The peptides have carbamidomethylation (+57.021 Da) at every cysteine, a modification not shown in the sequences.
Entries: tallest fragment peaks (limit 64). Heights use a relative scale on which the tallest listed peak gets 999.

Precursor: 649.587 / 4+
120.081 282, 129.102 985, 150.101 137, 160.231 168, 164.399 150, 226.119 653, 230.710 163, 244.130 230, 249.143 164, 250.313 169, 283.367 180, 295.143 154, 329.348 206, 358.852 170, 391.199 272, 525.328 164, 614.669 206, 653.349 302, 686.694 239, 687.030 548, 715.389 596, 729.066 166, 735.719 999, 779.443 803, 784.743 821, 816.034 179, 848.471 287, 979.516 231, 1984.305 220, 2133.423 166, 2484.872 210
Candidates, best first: {"DKFFTDFHKAQQMRLQLSRGAA": 0.90}
Modified residues: none | Calculated mass: 2594.3176 Da | Matched intensity: 57% | Bond coverage: 6 of 21 | From protein: CCR4-NOT transcription complex subunit 4 (LOC113498099, A0A7E5VZN5) | Position in protein: 682-703 | Protein's organism: Trichoplusia ni | Observed mass: 2594.319 Da
Fragment matches:
imm F	120.081
b2-H2O	226.119
b2	244.130
internal FF	295.143
b3	391.199
y16(3+)	614.669
y18(3+)	686.694
y18(3+) 13C	687.030
y13(2+)	715.389
y19(3+)	735.719
y14(2+)	779.443
y20(3+)	784.743

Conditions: The biological source of the sample is Trichoplusia ni. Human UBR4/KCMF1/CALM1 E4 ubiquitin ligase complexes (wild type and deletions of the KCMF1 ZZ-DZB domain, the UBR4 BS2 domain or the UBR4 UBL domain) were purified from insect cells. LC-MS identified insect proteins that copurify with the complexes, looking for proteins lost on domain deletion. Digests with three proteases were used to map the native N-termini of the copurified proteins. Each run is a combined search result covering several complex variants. Sample conditions: strain: High Five cells; material: purified recombinant human UBR4/KCMF1/CALM1 complex with copurified insect proteins; extract: HisTrap affinity and size-exclusion purification. The protease used was Asp-N. Instrument: Orbitrap Exploris 480; fragmentation: HCD.